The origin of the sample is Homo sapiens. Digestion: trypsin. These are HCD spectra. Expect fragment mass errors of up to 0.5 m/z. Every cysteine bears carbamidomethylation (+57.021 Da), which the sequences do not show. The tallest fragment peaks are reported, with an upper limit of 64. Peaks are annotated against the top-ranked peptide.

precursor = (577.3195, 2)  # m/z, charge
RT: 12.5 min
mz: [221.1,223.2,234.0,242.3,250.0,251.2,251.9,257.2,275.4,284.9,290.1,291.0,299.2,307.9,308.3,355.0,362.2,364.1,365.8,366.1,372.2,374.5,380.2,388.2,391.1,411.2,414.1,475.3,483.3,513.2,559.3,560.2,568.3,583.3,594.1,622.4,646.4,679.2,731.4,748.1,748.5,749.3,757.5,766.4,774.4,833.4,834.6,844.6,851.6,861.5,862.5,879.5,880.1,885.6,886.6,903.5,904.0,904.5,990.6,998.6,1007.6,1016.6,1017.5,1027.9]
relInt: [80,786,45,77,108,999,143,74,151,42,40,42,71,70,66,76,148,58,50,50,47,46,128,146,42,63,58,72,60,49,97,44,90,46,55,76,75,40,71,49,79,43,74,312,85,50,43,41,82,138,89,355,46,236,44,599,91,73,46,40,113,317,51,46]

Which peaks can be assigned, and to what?
275.4: y2 +KK, 475.3: y4 +SL, 646.4: y6 +NG, 774.4: y7 +Q, 903.5: y8 +E, 1016.6: y9 +L, 251.2: b2 +HL, 380.2: b3 +E, 622.4: b5 +QN, 766.4: b7 +GS, 879.5: b8 +L, 1007.6: b9 +K, 757.5: y7-NH3, 885.6: y8-H2O, 998.6: y9-H2O, 362.2: b3-H2O, 861.5: b8-H2O, 990.6: b9-NH3, 223.2: a2, 568.3: parent-H2O²⁺, 886.6: y8-H2O M+1, 1017.5: y9 M+1

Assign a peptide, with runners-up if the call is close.
HLEQNGSLKK (99%)

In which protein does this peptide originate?
E3 ubiquitin-protein ligase RNF169 (RNF169, Q8NCN4), residues 630 to 639.

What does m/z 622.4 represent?
m/z 622.4 represents b5, namely the first 5 residues (HLEQN), charge 1+.

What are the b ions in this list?
b2, b3, b5, b7, b8 and b9.